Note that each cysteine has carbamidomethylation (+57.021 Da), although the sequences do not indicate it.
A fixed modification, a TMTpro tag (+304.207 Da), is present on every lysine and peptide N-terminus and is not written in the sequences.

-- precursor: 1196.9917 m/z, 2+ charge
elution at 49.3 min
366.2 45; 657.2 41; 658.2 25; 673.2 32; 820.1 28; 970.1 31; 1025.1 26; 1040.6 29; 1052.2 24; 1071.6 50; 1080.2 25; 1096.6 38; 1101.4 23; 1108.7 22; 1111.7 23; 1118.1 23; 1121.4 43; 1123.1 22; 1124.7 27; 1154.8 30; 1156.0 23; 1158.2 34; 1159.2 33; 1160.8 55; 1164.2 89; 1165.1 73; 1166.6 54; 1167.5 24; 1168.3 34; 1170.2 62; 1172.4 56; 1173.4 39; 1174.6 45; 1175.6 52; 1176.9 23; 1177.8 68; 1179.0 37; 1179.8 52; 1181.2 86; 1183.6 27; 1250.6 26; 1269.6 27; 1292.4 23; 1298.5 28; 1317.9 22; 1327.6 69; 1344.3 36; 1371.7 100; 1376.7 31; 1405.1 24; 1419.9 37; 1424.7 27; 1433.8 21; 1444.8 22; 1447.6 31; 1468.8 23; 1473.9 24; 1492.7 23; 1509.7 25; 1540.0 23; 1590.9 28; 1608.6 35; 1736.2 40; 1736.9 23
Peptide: TLWT[Phospho]SENQGDEGDAGEGEN
Confidence in the match: 0.20
Other candidates: TLWTS[Phospho]ENQGDEGDAGEGEN, probability 0.20
Too few site-determining ions to place the modification firmly.
Peaks accounted for (top candidate): [(1327.6, "b8-NH3")]

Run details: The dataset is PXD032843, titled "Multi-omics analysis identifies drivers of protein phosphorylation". The analysed material came from Mus musculus. Experimental condition: strain: Collaborative Cross strains (mixed in multiplex); material: kidney; treatment: fasted 6 hours; extract: Fe-NTA phosphopeptide enrichment; multiplexed samples: male and female mice of 58 Collaborative Cross strains plus pooled reference. Digestion of the proteins employed Lys-C. Precursors were fragmented using CID. Fragment tolerance: 0.5 m/z.